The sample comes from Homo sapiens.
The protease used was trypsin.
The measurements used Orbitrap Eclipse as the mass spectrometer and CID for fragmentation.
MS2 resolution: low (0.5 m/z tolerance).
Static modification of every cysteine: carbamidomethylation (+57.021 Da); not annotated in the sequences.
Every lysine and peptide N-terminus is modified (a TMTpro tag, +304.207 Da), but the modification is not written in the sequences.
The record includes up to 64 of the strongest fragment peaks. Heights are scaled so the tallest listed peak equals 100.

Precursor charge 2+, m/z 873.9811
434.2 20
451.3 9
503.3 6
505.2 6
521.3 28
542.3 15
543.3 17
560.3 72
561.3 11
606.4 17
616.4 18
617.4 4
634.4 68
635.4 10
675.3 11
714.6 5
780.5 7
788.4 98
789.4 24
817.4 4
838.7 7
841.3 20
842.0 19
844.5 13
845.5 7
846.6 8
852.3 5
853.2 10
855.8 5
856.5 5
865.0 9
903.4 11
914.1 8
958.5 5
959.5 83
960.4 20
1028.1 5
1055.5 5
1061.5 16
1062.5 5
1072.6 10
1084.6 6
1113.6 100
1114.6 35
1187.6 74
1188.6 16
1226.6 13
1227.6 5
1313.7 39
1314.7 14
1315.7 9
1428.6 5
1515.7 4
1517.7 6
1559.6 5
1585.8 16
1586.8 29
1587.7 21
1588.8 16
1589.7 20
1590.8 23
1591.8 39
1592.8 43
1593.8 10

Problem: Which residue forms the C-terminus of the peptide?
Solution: That is arginine (R).

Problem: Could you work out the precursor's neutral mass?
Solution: It comes to 1745.948 Da, via (m/z − 1.00728) × 2.

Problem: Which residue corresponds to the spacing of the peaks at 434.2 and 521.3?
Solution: A difference of 87.1 is observed; it matches serine (S), residue mass 87.0.

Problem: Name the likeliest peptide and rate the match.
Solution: ESLPIDIDQLSGR
Estimated confidence: 0.99

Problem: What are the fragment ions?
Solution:
* 434.2 = b1+
* 503.3 = b2-H2O+
* 521.3 = b2+
* 542.3 = y5-H2O+
* 543.3 = y5-NH3+
* 560.3 = y5+
* 561.3 = y5+ isotope
* 606.4 = a3+
* 616.4 = b3-H2O+
* 634.4 = b3+
* 635.4 = b3+ isotope
* 675.3 = y6+
* 788.4 = y7+
* 789.4 = y7+ isotope
* 844.5 = b5+
* 845.5 = b5+ isotope
* 865.0 = prec-H2O++
* 903.4 = y8+
* 959.5 = b6+
* 960.4 = b6+ isotope
* 1072.6 = b7+
* 1113.6 = y10+
* 1114.6 = y10+ isotope
* 1187.6 = b8+
* 1188.6 = b8+ isotope
* 1226.6 = y11+
* 1227.6 = y11+ isotope
* 1313.7 = y12+
* 1314.7 = y12+ isotope
* 1428.6 = b10+
* 1515.7 = b11+

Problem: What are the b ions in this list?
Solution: b1, b2, b3, b5, b6, b7, b8, b10 and b11.